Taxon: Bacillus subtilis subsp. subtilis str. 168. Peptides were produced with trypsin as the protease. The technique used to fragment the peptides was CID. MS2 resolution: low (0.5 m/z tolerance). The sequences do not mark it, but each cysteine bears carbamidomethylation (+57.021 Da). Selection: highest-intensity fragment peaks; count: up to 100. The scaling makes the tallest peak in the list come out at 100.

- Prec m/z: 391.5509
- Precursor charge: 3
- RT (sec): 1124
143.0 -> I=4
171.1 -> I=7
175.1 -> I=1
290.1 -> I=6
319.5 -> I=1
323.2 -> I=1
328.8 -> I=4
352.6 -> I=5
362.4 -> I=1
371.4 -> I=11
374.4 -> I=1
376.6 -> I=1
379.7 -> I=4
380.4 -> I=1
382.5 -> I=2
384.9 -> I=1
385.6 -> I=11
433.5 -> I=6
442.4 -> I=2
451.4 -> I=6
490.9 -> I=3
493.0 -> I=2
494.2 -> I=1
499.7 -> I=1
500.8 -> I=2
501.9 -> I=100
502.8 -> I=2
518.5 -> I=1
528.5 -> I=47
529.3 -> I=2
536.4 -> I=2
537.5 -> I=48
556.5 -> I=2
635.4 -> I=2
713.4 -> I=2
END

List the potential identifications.
1. VATNIRIDDR: 99%

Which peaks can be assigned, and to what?
143.0 a2, 171.1 b2, 290.1 y2, 433.5 b8-H2O²⁺, 451.4 y7²⁺, 490.9 b9-H2O²⁺, 493.0 y8-H2O²⁺, 501.9 y8²⁺, 528.5 y9-H2O²⁺, 537.5 y9²⁺